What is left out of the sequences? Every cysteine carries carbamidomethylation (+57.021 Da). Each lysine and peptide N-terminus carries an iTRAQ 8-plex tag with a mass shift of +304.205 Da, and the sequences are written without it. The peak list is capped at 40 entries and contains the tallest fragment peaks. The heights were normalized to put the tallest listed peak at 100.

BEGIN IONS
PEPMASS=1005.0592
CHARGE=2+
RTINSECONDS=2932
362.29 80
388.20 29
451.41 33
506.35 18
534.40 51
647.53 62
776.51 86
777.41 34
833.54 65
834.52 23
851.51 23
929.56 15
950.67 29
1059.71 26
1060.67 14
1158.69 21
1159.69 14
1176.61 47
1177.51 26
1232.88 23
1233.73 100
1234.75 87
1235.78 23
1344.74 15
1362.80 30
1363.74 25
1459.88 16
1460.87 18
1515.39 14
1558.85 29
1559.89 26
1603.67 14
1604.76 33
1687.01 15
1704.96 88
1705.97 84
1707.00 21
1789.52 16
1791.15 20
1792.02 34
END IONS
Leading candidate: TGALEGPEVD[-18.0106]GFVK
Match probability: 0.85
Formula: C77[13C]14H145N21[15N]2O27 | Mass error: -2.6 ppm | Explained intensity: 62% | Bond coverage: 8 of 13 | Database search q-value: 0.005 | Protein: Secretagogin (Scgn, Q6R556) | Measured neutral mass: 2008.104 Da | Residues whose order the peaks leave open: T1-A3, P7-E8, D10-F12
Fragment ions: 1233.73 (y9), 1234.75 (y9 M+1), 776.51 (b5), 833.54 (b6), 647.53 (b4), 534.40 (b3), 1176.61 (y8), 777.41 (b5 M+1), 451.41 (y1), 1362.80 (y10), 950.67 (y6), 1558.85 (b13), 1177.51 (y8 M+1), 1059.71 (b8), 1559.89 (b13 M+1), 1363.74 (y10 M+1), 851.51 (y5), 1158.69 (b9), 1460.87 (b12 M+1), 506.35 (a3), 1459.88 (b12), 1344.74 (y10-H2O), 1060.67 (b8 M+1)

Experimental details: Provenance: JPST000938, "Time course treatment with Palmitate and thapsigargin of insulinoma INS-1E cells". Sample origin: Rattus rattus. Conditions of this sample: material: INS-1E insulinoma cells; strain: INS-1E. Cleavage enzyme: trypsin. Instrument: LTQ Orbitrap Velos (fragmentation by CID). Expect fragment mass errors of up to 0.5 m/z.